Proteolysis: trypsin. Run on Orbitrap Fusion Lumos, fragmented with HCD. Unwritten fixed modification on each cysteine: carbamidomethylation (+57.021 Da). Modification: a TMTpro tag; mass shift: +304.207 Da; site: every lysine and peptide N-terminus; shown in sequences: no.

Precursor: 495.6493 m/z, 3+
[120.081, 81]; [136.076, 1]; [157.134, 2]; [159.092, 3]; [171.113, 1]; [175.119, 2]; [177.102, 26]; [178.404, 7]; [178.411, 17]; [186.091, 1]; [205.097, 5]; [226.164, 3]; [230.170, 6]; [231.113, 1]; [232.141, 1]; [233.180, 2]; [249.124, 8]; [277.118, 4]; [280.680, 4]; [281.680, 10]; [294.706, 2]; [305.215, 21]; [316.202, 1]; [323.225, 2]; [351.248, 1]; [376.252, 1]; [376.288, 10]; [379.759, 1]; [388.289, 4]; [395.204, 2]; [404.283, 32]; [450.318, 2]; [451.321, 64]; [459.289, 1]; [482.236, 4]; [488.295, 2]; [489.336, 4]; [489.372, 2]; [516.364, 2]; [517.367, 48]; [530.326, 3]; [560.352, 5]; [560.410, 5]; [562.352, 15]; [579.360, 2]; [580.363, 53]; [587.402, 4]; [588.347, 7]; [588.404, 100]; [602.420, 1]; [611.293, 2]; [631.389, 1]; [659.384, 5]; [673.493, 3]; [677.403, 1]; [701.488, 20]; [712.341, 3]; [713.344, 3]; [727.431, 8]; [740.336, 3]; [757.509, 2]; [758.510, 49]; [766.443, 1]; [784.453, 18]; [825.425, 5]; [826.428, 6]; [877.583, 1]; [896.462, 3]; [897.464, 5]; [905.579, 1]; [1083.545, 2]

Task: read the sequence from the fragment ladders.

The precursor at m/z 495.6493, charge 3+, has a neutral mass of 1483.926 Da.

The y ions, taken from the C-terminus, build up from water plus a proton (19.018):
y1 451.321: +432.303 = K(+304.21)
y2 580.363: +129.042 = E
y3 727.431: +147.068 = F
y4 784.453: +57.022 = G
From: last y ion; to: whole peptide (MH+); difference: 700.48 = a stretch that the mass alone does not identify

The b series goes from the N-terminus, and its starting value is a proton (1.007):
b1 404.283: +403.276 = V with the terminal +304.21
b2 517.367: +113.084 = L/I
b3 588.404: +71.037 = A
b4 701.488: +113.084 = L/I
b5 758.510: +57.022 = G
b6 905.579: +147.069 = F
The last b ion falls 561.34 short of MH+ minus water, which corresponds to maybe E + K(+304.21); order not shown

Peptide: VLALGFEK | calculated mass: 1483.926 Da. The steps do not tell L from I, so the letters chosen there are not shown by the ladders.

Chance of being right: 0.99
Peaks accounted for: b3 at 588.404; F immonium at 120.081; y1 at 451.321; y2 at 580.363; b5 at 758.510; b2 at 517.367; b1 at 404.283; int GF-CO at 177.102; whole tag at 305.215; b4 at 701.488; y4 at 784.453; y2-H2O at 562.352; y2-H2O^2 at 281.680; a1 at 376.288; int FE-CO at 249.124; y3 at 727.431; a3 at 560.410; int GF at 205.097; int FE at 277.118; a4 at 673.493; y1^2 at 226.164; a2 at 489.372; y4-H2O at 766.443; a6 at 877.583; b6 at 905.579; int LG at 171.113